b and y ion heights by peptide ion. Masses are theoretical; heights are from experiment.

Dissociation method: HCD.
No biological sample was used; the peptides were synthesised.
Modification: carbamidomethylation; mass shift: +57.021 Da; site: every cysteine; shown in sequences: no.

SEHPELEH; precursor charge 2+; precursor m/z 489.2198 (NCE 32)
m/z: 156.0768, h: 829, ion: y1 / m/z: 217.0819, h: 90, ion: b2 / m/z: 285.1194, h: 160, ion: y2 / m/z: 312.6530, h: 80, ion: y5^2 /
m/z: 354.1408, h: 480, ion: b3 / m/z: 381.1825, h: 539, ion: y6^2 / m/z: 398.2034, h: 170, ion: y3 / m/z: 624.2988, h: 999, ion: y5 /
m/z: 761.3577, h: 120, ion: y6 / m/z: 822.3629, h: 200, ion: b7

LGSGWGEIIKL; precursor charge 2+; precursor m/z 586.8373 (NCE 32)
m/z: 132.1019, h: 60, ion: y1 / m/z: 171.1128, h: 490, ion: b2 / m/z: 258.1448, h: 140, ion: b3 / m/z: 260.1969, h: 909, ion: y2 /
m/z: 315.1663, h: 50, ion: b4 / m/z: 373.2809, h: 220, ion: y3 / m/z: 429.7578, h: 60, ion: y7^2 / m/z: 486.3650, h: 130, ion: y4 /
m/z: 501.2456, h: 100, ion: b5 / m/z: 501.7846, h: 20, ion: y9^2 / m/z: 521.2900, h: 150, ion: b10^2 / m/z: 530.2953, h: 20, ion: y10^2 /
m/z: 558.2671, h: 20, ion: b6 / m/z: 615.4076, h: 80, ion: y5 / m/z: 672.4291, h: 669, ion: y6 / m/z: 687.3097, h: 210, ion: b7 /
m/z: 800.3937, h: 280, ion: b8 / m/z: 858.5084, h: 290, ion: y7 / m/z: 913.4778, h: 90, ion: b9 / m/z: 915.5298, h: 380, ion: y8 /
m/z: 1002.5618, h: 509, ion: y9 / m/z: 1041.5728, h: 110, ion: b10 / m/z: 1059.5834, h: 999, ion: y10

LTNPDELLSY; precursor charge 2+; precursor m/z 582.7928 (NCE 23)
m/z: 182.0812, h: 579, ion: y1 / m/z: 215.1390, h: 70, ion: b2 / m/z: 269.1132, h: 999, ion: y2 / m/z: 329.1819, h: 30, ion: b3 /
m/z: 382.1973, h: 90, ion: y3 / m/z: 495.2813, h: 50, ion: y4 / m/z: 541.2617, h: 20, ion: b5 / m/z: 624.3239, h: 10, ion: y5 /
m/z: 670.3043, h: 110, ion: b6 / m/z: 739.3509, h: 20, ion: y6 / m/z: 783.3883, h: 340, ion: b7 / m/z: 836.4036, h: 70, ion: y7 /
m/z: 896.4724, h: 410, ion: b8 / m/z: 950.4465, h: 30, ion: y8 / m/z: 983.5044, h: 200, ion: b9

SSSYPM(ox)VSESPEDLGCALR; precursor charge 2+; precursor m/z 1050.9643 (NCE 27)
m/z: 175.1190, h: 80, ion: y1 / m/z: 262.1034, h: 60, ion: b3 / m/z: 288.2030, h: 20, ion: y2 / m/z: 359.2401, h: 50, ion: y3 /
m/z: 425.1667, h: 20, ion: b4 / m/z: 576.2922, h: 110, ion: y5 / m/z: 669.2549, h: 20, ion: b6 / m/z: 689.3763, h: 100, ion: y6 /
m/z: 768.3232, h: 60, ion: b7 / m/z: 804.4033, h: 60, ion: y7 / m/z: 838.8846, h: 999, ion: y15^2 / m/z: 920.4162, h: 90, ion: y16^2 /
m/z: 933.4459, h: 20, ion: y8 / m/z: 1030.4987, h: 360, ion: y9 / m/z: 1117.5306, h: 270, ion: y10 / m/z: 1246.5732, h: 120, ion: y11 /
m/z: 1333.6052, h: 440, ion: y12 / m/z: 1432.6737, h: 130, ion: y13 / m/z: 1676.7618, h: 160, ion: y15

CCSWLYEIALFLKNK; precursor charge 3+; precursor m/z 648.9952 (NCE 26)
m/z: 147.1128, h: 109, ion: y1 / m/z: 261.1557, h: 174, ion: y2 / m/z: 321.0686, h: 130, ion: b2 / m/z: 473.8078, h: 130, ion: y8^2 /
m/z: 502.3347, h: 152, ion: y4 / m/z: 619.8608, h: 174, ion: y10^2 / m/z: 676.4028, h: 282, ion: y11^2 / m/z: 707.2640, h: 152, ion: b5 /
m/z: 762.4872, h: 500, ion: y6 / m/z: 769.4425, h: 369, ion: y12^2 / m/z: 812.9585, h: 999, ion: y13^2 / m/z: 833.5244, h: 586, ion: y7 /
m/z: 946.6084, h: 195, ion: y8 / m/z: 999.3699, h: 478, ion: b7

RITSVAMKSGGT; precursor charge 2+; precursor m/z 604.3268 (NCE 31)
m/z: 120.0655, h: 140, ion: y1 / m/z: 177.0870, h: 70, ion: y2 / m/z: 270.1924, h: 30, ion: b2 / m/z: 321.1405, h: 80, ion: y4 /
m/z: 444.2602, h: 40, ion: b8^2 / m/z: 449.2354, h: 230, ion: y5 / m/z: 458.2722, h: 40, ion: b4 / m/z: 487.7762, h: 490, ion: b9^2 /
m/z: 516.2869, h: 270, ion: b10^2 / m/z: 544.7977, h: 90, ion: b11^2 / m/z: 557.3406, h: 190, ion: b5 / m/z: 580.2759, h: 80, ion: y6 /
m/z: 628.3777, h: 450, ion: b6 / m/z: 651.3130, h: 70, ion: y7 / m/z: 750.3815, h: 100, ion: y8 / m/z: 759.4182, h: 999, ion: b7 /
m/z: 887.5131, h: 390, ion: b8 / m/z: 974.5452, h: 40, ion: b9

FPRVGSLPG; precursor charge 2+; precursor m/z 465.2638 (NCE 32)
m/z: 173.0921, h: 999, ion: y2 / m/z: 401.2296, h: 20, ion: b3 / m/z: 644.3515, h: 150, ion: b6 / m/z: 685.3992, h: 10, ion: y7 /
m/z: 757.4355, h: 410, ion: b7 / m/z: 782.4519, h: 20, ion: y8

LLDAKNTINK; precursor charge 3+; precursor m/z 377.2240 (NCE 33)
m/z: 131.0815, h: 480, ion: y2^2 / m/z: 147.1128, h: 999, ion: y1 / m/z: 227.1754, h: 110, ion: b2 / m/z: 261.1557, h: 789, ion: y2 /
m/z: 359.2163, h: 50, ion: y6^2 / m/z: 374.2398, h: 130, ion: y3 / m/z: 394.7349, h: 250, ion: y7^2 / m/z: 452.2484, h: 240, ion: y8^2 /
m/z: 475.2875, h: 220, ion: y4 / m/z: 508.7904, h: 90, ion: y9^2 / m/z: 589.3304, h: 519, ion: y5 / m/z: 717.4254, h: 220, ion: y6 /
m/z: 788.4625, h: 140, ion: y7 / m/z: 903.4894, h: 130, ion: y8

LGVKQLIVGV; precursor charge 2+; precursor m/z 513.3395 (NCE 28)
m/z: 118.0863, h: 170, ion: y1 / m/z: 171.1128, h: 30, ion: b2 / m/z: 175.1077, h: 679, ion: y2 / m/z: 270.1812, h: 20, ion: b3 /
m/z: 274.1761, h: 310, ion: y3 / m/z: 320.2130, h: 40, ion: b6^2 / m/z: 376.7551, h: 120, ion: b7^2 / m/z: 387.2602, h: 20, ion: y4 /
m/z: 398.2762, h: 30, ion: b4 / m/z: 426.2893, h: 20, ion: b8^2 / m/z: 454.8000, h: 30, ion: b9^2 / m/z: 526.3348, h: 70, ion: b5 /
m/z: 639.4188, h: 480, ion: b6 / m/z: 752.5029, h: 999, ion: b7 / m/z: 756.4978, h: 50, ion: y7 / m/z: 851.5713, h: 519, ion: b8 /
m/z: 855.5662, h: 20, ion: y8 / m/z: 908.5928, h: 170, ion: b9 / m/z: 912.5877, h: 50, ion: y9

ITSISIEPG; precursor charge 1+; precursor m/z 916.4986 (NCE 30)
m/z: 173.0921, h: 999, ion: y2 / m/z: 215.1390, h: 459, ion: b2 / m/z: 302.1347, h: 180, ion: y3 / m/z: 302.1711, h: 508, ion: b3 /
m/z: 415.2551, h: 344, ion: b4 / m/z: 502.2871, h: 573, ion: b5 / m/z: 615.3712, h: 197, ion: b6 / m/z: 744.4138, h: 295, ion: b7

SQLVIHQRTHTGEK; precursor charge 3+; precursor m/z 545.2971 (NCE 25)
m/z: 147.1128, h: 20, ion: y1 / m/z: 216.0979, h: 330, ion: b2 / m/z: 329.1819, h: 100, ion: b3 / m/z: 428.2504, h: 30, ion: b4 /
m/z: 478.7491, h: 30, ion: y8^2 / m/z: 547.2785, h: 120, ion: y9^2 / m/z: 603.8206, h: 240, ion: y10^2 / m/z: 653.3547, h: 430, ion: y11^2 /
m/z: 709.8968, h: 999, ion: y12^2 / m/z: 744.3893, h: 50, ion: b13^2

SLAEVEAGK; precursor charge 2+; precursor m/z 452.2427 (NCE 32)
m/z: 147.1128, h: 60, ion: y1 / m/z: 201.1234, h: 430, ion: b2 / m/z: 204.1343, h: 120, ion: y2 / m/z: 272.1605, h: 70, ion: b3 /
m/z: 275.1714, h: 310, ion: y3 / m/z: 401.2031, h: 20, ion: b4 / m/z: 404.2140, h: 170, ion: y4 / m/z: 503.2824, h: 270, ion: y5 /
m/z: 632.3250, h: 230, ion: y6 / m/z: 703.3621, h: 999, ion: y7 / m/z: 816.4462, h: 10, ion: y8